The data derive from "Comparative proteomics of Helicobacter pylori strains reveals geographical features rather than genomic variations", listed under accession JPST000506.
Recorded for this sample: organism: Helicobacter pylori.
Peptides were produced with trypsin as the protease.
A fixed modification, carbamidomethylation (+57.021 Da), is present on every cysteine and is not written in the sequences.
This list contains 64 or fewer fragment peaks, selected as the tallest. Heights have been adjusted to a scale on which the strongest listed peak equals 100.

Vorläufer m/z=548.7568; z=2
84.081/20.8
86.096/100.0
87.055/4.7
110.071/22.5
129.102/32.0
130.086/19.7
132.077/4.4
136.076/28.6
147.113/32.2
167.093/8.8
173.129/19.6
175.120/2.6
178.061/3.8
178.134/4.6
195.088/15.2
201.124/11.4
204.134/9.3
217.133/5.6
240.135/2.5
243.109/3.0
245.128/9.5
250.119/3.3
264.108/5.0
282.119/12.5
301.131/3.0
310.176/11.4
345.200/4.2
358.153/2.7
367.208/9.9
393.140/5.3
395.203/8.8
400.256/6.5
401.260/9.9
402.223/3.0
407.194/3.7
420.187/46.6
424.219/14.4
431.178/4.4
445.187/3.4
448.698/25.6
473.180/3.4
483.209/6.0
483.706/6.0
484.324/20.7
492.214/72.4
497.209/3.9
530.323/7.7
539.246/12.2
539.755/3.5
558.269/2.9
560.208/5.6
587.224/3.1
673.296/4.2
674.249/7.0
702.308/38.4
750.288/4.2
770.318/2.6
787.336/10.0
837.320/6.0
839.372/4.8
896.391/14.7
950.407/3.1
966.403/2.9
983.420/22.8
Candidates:
1. ISGHYDNYK - 0.99
Modifications: none
Formula: C49H69N13O16
Calculated mass: 1095.4985 Da
Cleavages seen: 8 of 8
Source protein: Threonine--tRNA ligase (thrS, P56071)
Organism: Helicobacter pylori
Observed mass: 1095.499 Da
Order not fixed by the main ion series: none
What each peak is:
K-NH3 immonium	84.08
L/I immonium	86.10
N immonium	87.06
H immonium	110.07
y1-H2O	129.10
y1-NH3	130.09
Y immonium	136.08
y1	147.11
internal GH-CO	167.09
a2	173.13
internal GH	195.09
b2	201.12
b3-H2O	240.14
internal SGH-H2O	264.11
internal SGH	282.12
internal HY	301.13
y2	310.18
internal GHY	358.15
a4	367.21
internal YDN	393.14
b4	395.20
y3-NH3	407.19
y6 2+	420.19
y3	424.22
internal SGHY	445.19
y7 2+	448.70
internal GHYD	473.18
y8-H2O 2+	483.21
y8-NH3 2+	483.71
y8 2+	492.21
y4	539.25
precursor-H2O 2+	539.76
b5	558.27
b6	673.30
y5	702.31
b7-NH3	770.32
b7	787.34
y6	839.37
y7	896.39
b8	950.41
y8-NH3	966.40
y8	983.42